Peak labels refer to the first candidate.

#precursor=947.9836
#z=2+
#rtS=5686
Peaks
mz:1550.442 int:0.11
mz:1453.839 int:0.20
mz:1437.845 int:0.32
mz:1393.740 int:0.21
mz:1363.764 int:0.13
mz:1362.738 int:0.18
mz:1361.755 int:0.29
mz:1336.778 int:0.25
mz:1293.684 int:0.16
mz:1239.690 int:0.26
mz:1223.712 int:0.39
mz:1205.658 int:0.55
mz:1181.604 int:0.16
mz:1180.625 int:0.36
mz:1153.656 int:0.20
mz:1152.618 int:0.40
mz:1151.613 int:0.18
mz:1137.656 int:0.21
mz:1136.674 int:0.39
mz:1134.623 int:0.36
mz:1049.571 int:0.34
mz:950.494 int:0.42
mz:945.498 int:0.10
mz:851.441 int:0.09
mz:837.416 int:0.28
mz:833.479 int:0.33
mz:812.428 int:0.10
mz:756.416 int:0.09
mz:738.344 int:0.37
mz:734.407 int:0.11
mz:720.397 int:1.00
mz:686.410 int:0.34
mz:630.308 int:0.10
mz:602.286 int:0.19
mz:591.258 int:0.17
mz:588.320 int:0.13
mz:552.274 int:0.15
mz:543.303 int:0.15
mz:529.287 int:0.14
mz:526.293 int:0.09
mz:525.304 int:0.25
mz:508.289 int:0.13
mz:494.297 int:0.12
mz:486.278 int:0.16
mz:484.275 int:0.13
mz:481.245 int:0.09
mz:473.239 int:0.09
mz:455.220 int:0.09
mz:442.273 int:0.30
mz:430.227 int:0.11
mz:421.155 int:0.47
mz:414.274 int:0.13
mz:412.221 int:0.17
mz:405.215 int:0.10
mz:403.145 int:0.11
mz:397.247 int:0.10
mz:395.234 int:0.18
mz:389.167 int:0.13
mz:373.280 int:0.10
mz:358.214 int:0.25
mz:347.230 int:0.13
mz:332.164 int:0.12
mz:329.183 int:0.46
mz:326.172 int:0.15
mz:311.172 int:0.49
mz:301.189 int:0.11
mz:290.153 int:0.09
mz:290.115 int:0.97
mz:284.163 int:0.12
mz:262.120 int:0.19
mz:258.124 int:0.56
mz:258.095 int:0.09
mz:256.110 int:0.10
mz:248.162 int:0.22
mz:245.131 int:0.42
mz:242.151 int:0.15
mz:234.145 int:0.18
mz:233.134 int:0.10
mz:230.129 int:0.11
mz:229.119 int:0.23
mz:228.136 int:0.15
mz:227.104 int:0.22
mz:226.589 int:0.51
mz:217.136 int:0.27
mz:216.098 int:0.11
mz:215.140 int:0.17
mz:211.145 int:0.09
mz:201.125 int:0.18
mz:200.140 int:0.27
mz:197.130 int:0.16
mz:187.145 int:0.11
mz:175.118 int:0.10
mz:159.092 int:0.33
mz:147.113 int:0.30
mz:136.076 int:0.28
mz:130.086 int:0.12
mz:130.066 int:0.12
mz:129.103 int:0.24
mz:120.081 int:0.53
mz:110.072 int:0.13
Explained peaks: y1 147.113 | y4 405.215 | y5 552.274 | y7 738.344 | y8 837.416 | y9 950.494 | y10 1049.571 | y11 1180.625 | y12 1293.684 | b2 229.119 | b4 455.220 | b5 602.286 | b8 945.498 | y1-H2O 129.103 | y1-NH3 130.086 | a2 201.125 | immonium F 120.081
ID: IDEPFLMVIVGEFNSGK
Confidence: 0.98
Modified residues: none
Elemental formula: C87H135N19O26S
Theoretical neutral mass: 1893.9546 Da
Error: -1.0 ppm
Share of listed intensity explained: 18%
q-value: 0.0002
Residues whose order the peaks leave open: I1-D2, E3-P4, G11-E12, N14-G16

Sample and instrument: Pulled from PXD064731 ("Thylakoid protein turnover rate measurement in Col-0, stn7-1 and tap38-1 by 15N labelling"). The sample originates from Arabidopsis thaliana. Sample details: strain: Col-0; genotype: wild type; treatment: 15N metabolic labelling. Proteins were subjected to digestion with trypsin. The instrument in this experiment was Orbitrap Exploris 240; ions were fragmented by HCD.